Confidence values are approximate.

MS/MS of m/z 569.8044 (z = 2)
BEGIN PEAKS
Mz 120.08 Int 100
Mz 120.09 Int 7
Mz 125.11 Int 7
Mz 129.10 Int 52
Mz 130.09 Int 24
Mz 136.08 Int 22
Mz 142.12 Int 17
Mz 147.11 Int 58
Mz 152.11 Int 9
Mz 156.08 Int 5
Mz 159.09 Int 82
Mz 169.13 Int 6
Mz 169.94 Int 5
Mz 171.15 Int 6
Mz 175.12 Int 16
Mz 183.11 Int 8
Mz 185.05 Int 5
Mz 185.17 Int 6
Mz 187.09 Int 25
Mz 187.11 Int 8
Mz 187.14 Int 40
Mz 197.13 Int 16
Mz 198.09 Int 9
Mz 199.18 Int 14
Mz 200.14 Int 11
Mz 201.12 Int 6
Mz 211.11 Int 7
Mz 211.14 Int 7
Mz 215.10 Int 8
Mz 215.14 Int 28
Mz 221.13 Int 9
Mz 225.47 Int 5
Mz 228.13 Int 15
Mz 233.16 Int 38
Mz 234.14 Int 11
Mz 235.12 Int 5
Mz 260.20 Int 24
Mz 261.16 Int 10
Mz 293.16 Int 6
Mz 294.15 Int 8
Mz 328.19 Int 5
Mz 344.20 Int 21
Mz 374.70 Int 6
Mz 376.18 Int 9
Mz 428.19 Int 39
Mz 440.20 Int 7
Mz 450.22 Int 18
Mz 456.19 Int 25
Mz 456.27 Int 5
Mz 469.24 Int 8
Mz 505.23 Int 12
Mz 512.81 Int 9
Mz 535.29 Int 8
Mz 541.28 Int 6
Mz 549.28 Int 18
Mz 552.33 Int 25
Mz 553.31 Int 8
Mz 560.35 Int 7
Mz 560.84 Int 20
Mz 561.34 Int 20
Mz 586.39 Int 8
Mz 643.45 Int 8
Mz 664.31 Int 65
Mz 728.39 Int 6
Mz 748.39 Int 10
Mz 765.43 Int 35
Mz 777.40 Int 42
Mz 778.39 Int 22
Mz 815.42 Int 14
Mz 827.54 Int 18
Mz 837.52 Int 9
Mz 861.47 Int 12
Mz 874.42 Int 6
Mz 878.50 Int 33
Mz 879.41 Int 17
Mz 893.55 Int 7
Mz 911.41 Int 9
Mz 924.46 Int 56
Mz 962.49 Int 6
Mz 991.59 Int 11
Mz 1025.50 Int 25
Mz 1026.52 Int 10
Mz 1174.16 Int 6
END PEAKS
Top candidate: LTFIDVSESK 0.99
Elemental formula: C51H83N11O18
Error: +2.2 ppm
Explained intensity: 38%
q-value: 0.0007
Species: Caenorhabditis elegans
Measured neutral mass: 1137.594 Da
Fragment ions:
120.08,imm. F
664.31,y6+
147.11,y1+
924.46,y8+
129.10,y1-H2O+
777.40,y7+
187.14,a2+
215.14,b2+
130.09,y1-NH3+
344.20,b3-H2O+
549.28,y5+
450.22,y4+
197.13,b2-H2O+
234.14,y2+
376.18,internal FID

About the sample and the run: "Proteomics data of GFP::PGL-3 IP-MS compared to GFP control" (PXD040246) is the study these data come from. The sample originates from Caenorhabditis elegans. Embryo extracts incubated with GFP-Trap beads, washed, boiled in SDS buffer, SDS-PAGE and in-gel digestion; nanoLC (C18, 73-min gradient) on Orbitrap Exploris 480 with FAIMS Pro (CV -45/-65), DDA, label-free quantification. Enzyme used for proteolysis: trypsin. Fragmentation was carried out by HCD, with Orbitrap Exploris 480 as the instrument.